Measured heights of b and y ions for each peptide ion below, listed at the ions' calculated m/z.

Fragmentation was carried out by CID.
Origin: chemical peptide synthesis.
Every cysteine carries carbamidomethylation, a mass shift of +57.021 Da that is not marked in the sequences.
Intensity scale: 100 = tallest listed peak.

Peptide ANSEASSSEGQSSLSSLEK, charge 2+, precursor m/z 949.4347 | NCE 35
273.119,1 = b3
276.155,2 = y2
389.239,7 = y3
402.162,4 = b4
473.199,6 = b5
476.271,19 = y4
518.269,1 = y10^2
560.231,8 = b6
563.304,48 = y5
626.307,1 = y12^2
647.263,6 = b7
669.823,2 = y13^2
676.388,19 = y6
713.339,1 = y14^2
734.295,4 = b8
748.857,5 = y15^2
763.420,36 = y7
813.379,6 = y16^2
850.452,75 = y8
856.895,28 = y17^2
863.338,15 = b9
913.916,7 = y18^2
920.359,5 = b10
978.510,16 = y9
1035.532,100 = y10
1048.418,24 = b11
1135.450,13 = b12
1164.574,47 = y11
1222.482,4 = b13
1251.606,61 = y12
1335.566,16 = b14
1338.638,52 = y13
1422.598,9 = b15
1425.670,58 = y14
1496.708,29 = y15
1509.630,4 = b16
1622.714,5 = b17
1625.750,2 = y16
1712.782,1 = y17
1751.757,10 = b18

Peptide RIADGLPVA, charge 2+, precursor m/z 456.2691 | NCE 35
189.123,1 = y2
257.143,1 = b5^2
270.192,1 = b2
286.176,41 = y3
313.685,1 = b6^2
341.230,4 = b3
362.211,76 = b7^2
399.260,2 = y4
411.745,100 = b8^2
456.257,1 = b4
456.282,1 = y5
513.278,1 = b5
571.309,2 = y6
626.362,62 = b6
642.346,1 = y7
723.415,1 = b7
755.430,1 = y8
822.483,4 = b8

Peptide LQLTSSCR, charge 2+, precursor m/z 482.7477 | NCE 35
175.119,2 = y1
242.150,49 = b2
255.110,1 = y4^2
305.634,1 = y5^2
335.150,2 = y2
355.234,20 = b3
362.176,1 = y6^2
422.182,6 = y3
426.206,5 = y7^2
456.282,8 = b4
509.214,14 = y4
543.314,2 = b5
610.261,41 = y5
630.346,1 = b6
723.345,100 = y6
790.376,1 = b7
851.404,1 = y7

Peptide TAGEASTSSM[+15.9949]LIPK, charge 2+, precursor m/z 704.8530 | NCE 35
230.114,1 = b3
244.166,48 = y2
357.250,10 = y3
359.156,4 = b4
396.220,1 = y7^2
430.193,5 = b5
470.334,5 = y4
517.225,3 = b6
590.300,1 = y11^2
617.369,3 = y5
618.811,14 = y12^2
654.329,1 = y13^2
791.433,13 = y7
792.337,4 = b9
892.481,10 = y8
939.372,1 = b10
979.513,19 = y9
1050.550,12 = y10
1052.456,17 = b11
1165.541,100 = b12
1179.593,1 = y11
1236.614,1 = y12
1262.593,1 = b13
1307.651,1 = y13

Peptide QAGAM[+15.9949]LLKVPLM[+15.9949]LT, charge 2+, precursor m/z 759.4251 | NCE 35
233.150,2 = y2
257.124,1 = b3
328.162,1 = b4
380.185,5 = y3
409.246,1 = y7^2
415.234,1 = b8^2
475.197,2 = b5
493.269,1 = y4
513.294,1 = b10^2
569.836,1 = b11^2
588.281,5 = b6
590.322,100 = y5
631.367,2 = y11^2
643.354,24 = b12^2
659.877,5 = y12^2
689.390,21 = y6
695.396,4 = y13^2
699.896,36 = b13^2
701.365,23 = b7
817.485,28 = y7
829.460,9 = b8
928.528,65 = b9
930.569,17 = y8
1025.581,2 = b10
1043.653,9 = y9
1138.665,6 = b11
1190.689,6 = y10
1261.726,1 = y11
1285.701,2 = b12
1318.747,3 = y12
1398.785,1 = b13

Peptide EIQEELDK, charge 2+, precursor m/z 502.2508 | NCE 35
147.113,5 = y1
243.134,8 = b2
262.140,38 = y2
371.193,4 = b3
375.224,51 = y3
381.187,67 = y6^2
437.729,10 = y7^2
500.235,1 = b4
629.278,2 = b5
633.309,100 = y5
742.362,2 = b6
761.368,38 = y6
857.389,4 = b7
874.452,1 = y7

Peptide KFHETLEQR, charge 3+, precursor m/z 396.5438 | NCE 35
152.092,1 = y2^2
175.119,6 = y1
216.614,2 = y3^2
271.640,12 = b4^2
273.156,14 = y4^2
276.171,2 = b2
303.178,69 = y2
322.164,23 = b5^2
323.680,8 = y5^2
378.706,44 = b6^2
388.201,2 = y6^2
413.230,16 = b3
432.220,100 = y3
443.227,38 = b7^2
456.730,7 = y7^2
507.256,3 = b8^2
530.265,35 = y8^2
542.272,5 = b4
545.304,59 = y4
643.320,5 = b5
646.352,20 = y5
756.404,2 = b6
775.394,6 = y6
885.446,1 = b7
912.453,1 = y7
1013.505,1 = b8

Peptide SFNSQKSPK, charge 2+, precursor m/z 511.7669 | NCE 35
147.113,1 = y1
230.150,2 = y4^2
235.108,14 = b2
244.166,49 = y2
294.179,3 = y5^2
331.198,32 = y3
346.672,1 = b6^2
349.151,7 = b3
390.188,10 = b7^2
394.717,48 = y7^2
436.183,10 = b4
459.293,22 = y4
468.251,17 = y8^2
564.241,12 = b5
587.351,10 = y5
674.383,33 = y6
692.336,13 = b6
779.368,100 = b7
788.426,46 = y7
876.421,13 = b8
935.495,1 = y8

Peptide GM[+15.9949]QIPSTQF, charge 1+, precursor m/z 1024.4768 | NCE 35
294.145,1 = y2
333.123,1 = b3
395.193,2 = y3
446.207,4 = b4
482.225,1 = y4
543.260,3 = b5
579.277,100 = y5
630.292,2 = b6
692.361,5 = y6
731.339,11 = b7
820.420,3 = y7
859.398,21 = b8
967.455,1 = y8